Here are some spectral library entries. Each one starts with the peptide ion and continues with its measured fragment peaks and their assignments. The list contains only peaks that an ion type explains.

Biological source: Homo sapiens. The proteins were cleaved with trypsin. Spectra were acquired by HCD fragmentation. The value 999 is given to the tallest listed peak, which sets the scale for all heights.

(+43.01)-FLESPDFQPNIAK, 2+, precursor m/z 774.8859
[542.328 999] <y5> / [191.081 829] <b1> / [163.086 610] <a1> / [1029.534 516] <y9> / [304.165 480] <b2> / [129.102 469] <y1-18> / [120.080 357] <imm F> / [147.112 300] <y1>
[218.150 298] <y2> / [1116.562 283] <y10> / [488.213 267] <int. PDFQ> / [325.186 237] <int. PNI> / [243.133 222] <int. LE> / [817.454 214] <y7> / [130.086 187] <y1-17> / [212.102 166] <int. PN>
[360.155 164] <int. PDF> / [213.086 160] <int. PD> / [932.483 152] <y8> / [330.165 141] <int. LES> / [433.206 134] <b3> / [515.275 118] <y9^2+> / [653.360 117] <y6-17> / [525.302 97] <y5-17>
[215.138 94] <int. LE-28> / [1245.607 93] <y11> / [1331.628 93] <b11> / [300.117 91] <int. SPD> / [201.122 80] <y2-17> / [670.387 77] <y6> / [282.107 77] <int. SPD-18> / [226.117 76] <int. QP>
[396.222 76] <int. PNIA> / [699.308 70] <int. PDFQPN> / [312.155 69] <int. LES-18>
Conf.: 99%

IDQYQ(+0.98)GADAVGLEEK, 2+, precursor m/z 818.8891
[101.071 999] <imm Q> / [357.175 810] <b3> / [988.490 751] <y10> / [575.302 745] <y5> / [244.092 723] <int. DQ> / [1117.536 495] <y11> / [229.117 480] <b2> / [129.102 389] <y1-18>
[136.075 378] <imm Y> / [745.404 352] <y7> / [674.367 328] <y6> / [1280.596 303] <y12> / [860.434 300] <y8> / [147.112 295] <y1> / [387.185 293] <y3-18> / [201.122 249] <a2>
[276.153 242] <y2> / [405.196 230] <y3> / [258.144 211] <y2-18> / [293.111 182] <int. YQ(+0.98)> / [1099.523 174] <y11-18> / [264.133 170] <int. QY-28> / [130.085 154] <y1-17> / [931.468 150] <y9>
[171.112 136] <int. AV> / [102.055 134] <imm E> / [407.156 134] <int. DQY> / [518.282 130] <y4> / [520.239 126] <b4> / [695.822 120] <y13-18^2+> / [292.127 115] <int. QY> / [329.182 113] <a3>
[129.065 101] <int. GA> / [282.144 96] <int. GLE-18> / [143.117 93] <int. AV-28> / [315.129 92] <int. GADA> / [300.155 87] <int. GLE> / [557.289 85] <y5-18> / [421.171 82] <int. QYQ(+0.98)> / [259.091 70] <int. EE>
[228.134 69] <int. AVG> / [258.106 68] <int. Q(+0.98)GA>
Conf.: 99%